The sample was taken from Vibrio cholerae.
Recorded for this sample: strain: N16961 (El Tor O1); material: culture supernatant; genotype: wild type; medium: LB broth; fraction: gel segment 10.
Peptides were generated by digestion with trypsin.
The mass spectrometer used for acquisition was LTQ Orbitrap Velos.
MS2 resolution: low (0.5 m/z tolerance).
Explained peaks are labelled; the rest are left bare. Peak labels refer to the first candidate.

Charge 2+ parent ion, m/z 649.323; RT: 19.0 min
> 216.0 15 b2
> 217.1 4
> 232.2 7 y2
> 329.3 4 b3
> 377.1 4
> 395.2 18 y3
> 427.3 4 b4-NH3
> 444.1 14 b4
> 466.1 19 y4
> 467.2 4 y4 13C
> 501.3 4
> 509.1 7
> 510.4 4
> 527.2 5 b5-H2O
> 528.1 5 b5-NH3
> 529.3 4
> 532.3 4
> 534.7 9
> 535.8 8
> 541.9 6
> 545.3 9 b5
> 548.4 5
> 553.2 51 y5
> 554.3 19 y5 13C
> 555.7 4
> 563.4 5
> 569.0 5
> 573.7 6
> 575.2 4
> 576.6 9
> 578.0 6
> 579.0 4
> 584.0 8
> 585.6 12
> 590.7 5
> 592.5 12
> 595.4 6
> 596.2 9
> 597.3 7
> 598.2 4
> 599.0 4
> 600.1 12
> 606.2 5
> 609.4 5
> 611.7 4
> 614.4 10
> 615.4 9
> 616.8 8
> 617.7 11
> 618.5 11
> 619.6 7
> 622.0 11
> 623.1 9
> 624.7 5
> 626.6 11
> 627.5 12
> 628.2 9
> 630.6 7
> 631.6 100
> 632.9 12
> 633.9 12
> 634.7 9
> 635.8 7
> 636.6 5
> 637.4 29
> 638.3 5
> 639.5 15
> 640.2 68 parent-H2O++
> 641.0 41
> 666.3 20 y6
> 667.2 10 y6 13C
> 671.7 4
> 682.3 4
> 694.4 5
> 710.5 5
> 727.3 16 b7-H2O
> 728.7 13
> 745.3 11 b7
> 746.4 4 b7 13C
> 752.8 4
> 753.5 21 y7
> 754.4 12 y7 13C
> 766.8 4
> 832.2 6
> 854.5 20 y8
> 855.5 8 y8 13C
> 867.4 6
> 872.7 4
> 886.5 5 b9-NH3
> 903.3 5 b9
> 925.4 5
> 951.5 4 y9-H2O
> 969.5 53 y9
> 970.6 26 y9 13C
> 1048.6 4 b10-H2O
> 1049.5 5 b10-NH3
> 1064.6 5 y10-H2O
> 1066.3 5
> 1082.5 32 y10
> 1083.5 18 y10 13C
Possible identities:
#1 TNIDTSISAYGR - very strong, 99%
Formula: C54H88N16O21
Calculated monoisotopic mass: 1296.6310 Da
Matched intensity: 46%
Bonds covered: 9 of 11
From protein: Flagellar hook-associated protein 2 (fliD, Q9KQ63)
Protein positions: 38-49
Protein's organism: Vibrio cholerae
Neutral mass: 1296.631 Da
Stretches of unproven order: T1-N2, G11-R12